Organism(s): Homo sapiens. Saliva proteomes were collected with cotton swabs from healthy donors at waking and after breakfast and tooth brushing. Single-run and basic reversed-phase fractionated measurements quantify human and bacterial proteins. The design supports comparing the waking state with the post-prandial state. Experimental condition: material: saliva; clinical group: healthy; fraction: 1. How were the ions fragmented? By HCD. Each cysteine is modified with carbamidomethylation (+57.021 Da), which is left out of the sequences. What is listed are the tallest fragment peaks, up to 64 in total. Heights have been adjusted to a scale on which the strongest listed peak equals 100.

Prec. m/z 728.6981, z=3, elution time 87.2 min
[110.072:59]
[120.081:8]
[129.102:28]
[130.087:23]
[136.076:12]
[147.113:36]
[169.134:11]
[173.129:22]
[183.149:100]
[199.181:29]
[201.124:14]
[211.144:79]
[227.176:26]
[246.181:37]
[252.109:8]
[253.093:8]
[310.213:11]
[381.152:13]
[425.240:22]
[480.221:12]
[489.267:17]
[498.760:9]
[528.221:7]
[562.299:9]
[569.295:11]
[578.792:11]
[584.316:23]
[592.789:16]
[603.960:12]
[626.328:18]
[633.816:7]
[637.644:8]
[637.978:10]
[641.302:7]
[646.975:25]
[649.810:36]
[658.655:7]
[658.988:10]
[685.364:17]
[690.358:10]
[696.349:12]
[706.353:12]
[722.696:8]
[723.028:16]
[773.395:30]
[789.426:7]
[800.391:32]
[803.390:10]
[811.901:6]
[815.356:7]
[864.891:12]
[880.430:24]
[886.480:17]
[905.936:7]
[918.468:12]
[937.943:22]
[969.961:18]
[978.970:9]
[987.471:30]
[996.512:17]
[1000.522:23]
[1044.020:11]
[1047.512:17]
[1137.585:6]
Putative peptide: PLVDHQVEEHNIFHNEVK (confidence 99%)
Mods: none
Molecular formula: C97H146N28O30
Calculated monoisotopic mass: 2183.0760 Da
Mass error: -1.6 ppm
Protein match: Periplakin (PPL, O60437)
Protein positions: 159-176
Neutral mass: 2183.072 Da
Order not shown by the fragments: N15-E16
Fragment matches: {"H immonium": 110.072, "F immonium": 120.081, "y(1)-H2O": 129.102, "y(1)-NH3": 130.087, "y(1)": 147.113, "a(2)": 183.149, "b(2)": 211.144, "y(2)": 246.181, "internal HN": 252.109, "internal DH": 253.093, "b(3)": 310.213, "internal DHQ": 381.152, "b(4)": 425.240, "internal VDHQ": 480.221, "y(4)": 489.267, "internal FHNE": 528.221, "b(5)": 562.299, "y(9)^2+": 569.295, "b(10)^2+": 592.789, "y(5)": 626.328, "y(10)^2+": 633.816, "b(11)-NH3^2+": 641.302, "b(11)^2+": 649.810, "y(16)^3+": 658.655, "y(16)^3+ 13C": 658.988, "b(6)": 690.358, "y(17)^3+": 696.349, "b(12)^2+": 706.353, "precursor-H2O^3+": 722.696, "precursor-NH3^3+": 723.028, "y(6)": 773.395, "b(7)": 789.426, "y(13)-NH3^2+": 803.390, "y(13)^2+": 811.901, "y(14)^2+": 880.430, "y(7)": 886.480, "b(8)": 918.468, "y(15)^2+": 937.943, "b(16)^2+": 969.961, "y(16)-NH3^2+": 978.970, "y(16)^2+": 987.471, "y(8)": 1000.522, "y(17)^2+": 1044.020, "b(9)": 1047.512, "y(9)": 1137.585}